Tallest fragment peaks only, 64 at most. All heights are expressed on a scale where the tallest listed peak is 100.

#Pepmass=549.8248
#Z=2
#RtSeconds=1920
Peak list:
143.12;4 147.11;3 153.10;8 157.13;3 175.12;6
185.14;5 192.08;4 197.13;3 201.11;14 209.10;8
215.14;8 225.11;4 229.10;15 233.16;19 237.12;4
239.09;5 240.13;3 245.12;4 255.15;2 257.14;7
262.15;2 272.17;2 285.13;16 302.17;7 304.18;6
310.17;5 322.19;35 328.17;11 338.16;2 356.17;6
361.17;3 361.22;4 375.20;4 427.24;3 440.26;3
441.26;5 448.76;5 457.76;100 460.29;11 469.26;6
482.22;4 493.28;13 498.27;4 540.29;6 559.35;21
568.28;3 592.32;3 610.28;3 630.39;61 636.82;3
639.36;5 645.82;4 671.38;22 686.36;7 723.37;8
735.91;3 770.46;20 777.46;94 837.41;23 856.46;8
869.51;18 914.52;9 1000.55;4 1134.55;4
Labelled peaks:
  175.12 y1 +R
  262.15 y2 +S
  361.22 y3 +V
  460.29 y4 +V
  559.35 y5 +V
  630.39 y6 +A
  777.46 y7 +F
  914.52 y8 +H
  457.76 y8(2+)
  493.28 y9(2+) +A
  322.19 b3 +LAH
  469.26 b4 +F
  540.29 b5 +A
  639.36 b6 +V
  245.12 y2-NH3
  448.76 y8-H2O(2+)
  304.18 b3-H2O
  157.13 a2
  441.26 a4
  209.10 int AH
  257.14 int HF-CO
  285.13 int HF
  356.17 int AHF
Best match: LAHFAVVVSR
Match probability: 99%
Alternatives: nothing close
Calculated mass: 1097.6346 Da | Mass error: +0.4 ppm | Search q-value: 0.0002 | Measured neutral mass: 1097.635 Da | Order not shown by the fragments: none

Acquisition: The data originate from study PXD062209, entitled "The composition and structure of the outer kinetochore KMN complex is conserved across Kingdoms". Derived from Arabidopsis thaliana. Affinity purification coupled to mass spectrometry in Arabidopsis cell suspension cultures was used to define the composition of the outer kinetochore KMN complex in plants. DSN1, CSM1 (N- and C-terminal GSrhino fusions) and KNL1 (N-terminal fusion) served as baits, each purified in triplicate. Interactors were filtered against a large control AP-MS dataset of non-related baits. Sample conditions: material: cell suspension culture; extract: GSrhino affinity purification, on-bead digest. Digest: trypsin. MS/MS acquired on Q Exactive.